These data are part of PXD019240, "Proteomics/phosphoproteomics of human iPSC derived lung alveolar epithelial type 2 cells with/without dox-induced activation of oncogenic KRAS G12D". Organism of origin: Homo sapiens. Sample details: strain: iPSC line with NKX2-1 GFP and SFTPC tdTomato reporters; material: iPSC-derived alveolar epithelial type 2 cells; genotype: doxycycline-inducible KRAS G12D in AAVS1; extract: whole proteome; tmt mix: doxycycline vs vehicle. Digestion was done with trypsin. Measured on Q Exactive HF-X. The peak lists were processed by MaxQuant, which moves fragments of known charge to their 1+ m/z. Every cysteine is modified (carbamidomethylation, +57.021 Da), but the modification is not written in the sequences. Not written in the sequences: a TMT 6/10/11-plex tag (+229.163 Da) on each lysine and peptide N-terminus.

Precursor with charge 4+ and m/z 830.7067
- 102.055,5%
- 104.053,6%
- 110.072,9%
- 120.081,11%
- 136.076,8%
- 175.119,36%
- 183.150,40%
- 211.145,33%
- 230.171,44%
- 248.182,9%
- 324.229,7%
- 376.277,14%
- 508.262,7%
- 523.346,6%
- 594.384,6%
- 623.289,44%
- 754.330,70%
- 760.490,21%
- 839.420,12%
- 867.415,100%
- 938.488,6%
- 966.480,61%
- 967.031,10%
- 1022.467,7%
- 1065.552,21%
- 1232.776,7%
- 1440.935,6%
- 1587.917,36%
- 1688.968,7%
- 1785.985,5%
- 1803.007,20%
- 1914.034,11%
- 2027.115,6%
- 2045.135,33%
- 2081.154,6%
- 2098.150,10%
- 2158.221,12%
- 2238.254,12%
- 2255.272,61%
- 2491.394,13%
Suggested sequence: YDDMLVVPIIENTPEEKDLKDR [near certain, 99%]
Mods: only the fixed ones
Precursor error: -0.4 ppm
Neutral mass: 3318.798 Da
Peak annotations:
102.055 → imm E
104.053 → imm M
136.076 → imm Y
175.119 → y1
183.150 → internal PI-CO
211.145 → internal PI
230.171 → tag ion
324.229 → internal PII
508.262 → b2
623.289 → b3
754.330 → b4
760.490 → y4
839.420 → a5
867.415 → b5
938.488 → a6
966.480 → b6
1065.552 → b7
1232.776 → y6
1587.917 → y9
1688.968 → y10
1785.985 → y11-NH3
1803.007 → y11
1914.034 → y12-H2O
2027.115 → y13-H2O
2045.135 → y13
2158.221 → y14
2238.254 → y15-NH3
2255.272 → y15